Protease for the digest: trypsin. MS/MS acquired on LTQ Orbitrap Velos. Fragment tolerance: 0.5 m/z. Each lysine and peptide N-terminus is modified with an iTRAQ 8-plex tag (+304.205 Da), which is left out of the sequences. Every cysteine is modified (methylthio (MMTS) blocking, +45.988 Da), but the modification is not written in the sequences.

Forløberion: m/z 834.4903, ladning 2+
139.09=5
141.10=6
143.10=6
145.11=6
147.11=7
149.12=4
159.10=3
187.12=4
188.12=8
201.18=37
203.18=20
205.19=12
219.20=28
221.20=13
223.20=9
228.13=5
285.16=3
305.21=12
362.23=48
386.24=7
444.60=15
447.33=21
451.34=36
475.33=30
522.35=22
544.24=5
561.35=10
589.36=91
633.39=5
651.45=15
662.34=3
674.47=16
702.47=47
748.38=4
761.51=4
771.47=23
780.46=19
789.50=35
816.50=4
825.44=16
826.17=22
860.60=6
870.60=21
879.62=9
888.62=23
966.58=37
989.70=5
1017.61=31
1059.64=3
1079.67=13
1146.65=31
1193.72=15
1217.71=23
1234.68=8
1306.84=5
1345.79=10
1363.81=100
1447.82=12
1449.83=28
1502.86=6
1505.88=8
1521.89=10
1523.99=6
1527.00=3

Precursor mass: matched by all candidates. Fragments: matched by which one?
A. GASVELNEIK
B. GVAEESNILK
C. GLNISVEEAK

It's C: GLNISVEEAK.

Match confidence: very strong
Assigned peaks:
589.36 → b3
362.23 → b1
702.47 → b4
966.58 → y6
451.34 → y1
789.50 → b5
1146.65 → b8
1017.61 → b7
475.33 → b2
1217.71 → b9
771.47 → b5-H2O
888.62 → b6
522.35 → y2
447.33 → a2
870.60 → b6-H2O
780.46 → y4
825.44 → precursor-H2O 2+
674.47 → a4
651.45 → y3
1193.72 → y8
1079.67 → y7
561.35 → a3
879.62 → y5
860.60 → a6
633.39 → y3-H2O
1306.84 → y9
989.70 → a7
761.51 → a5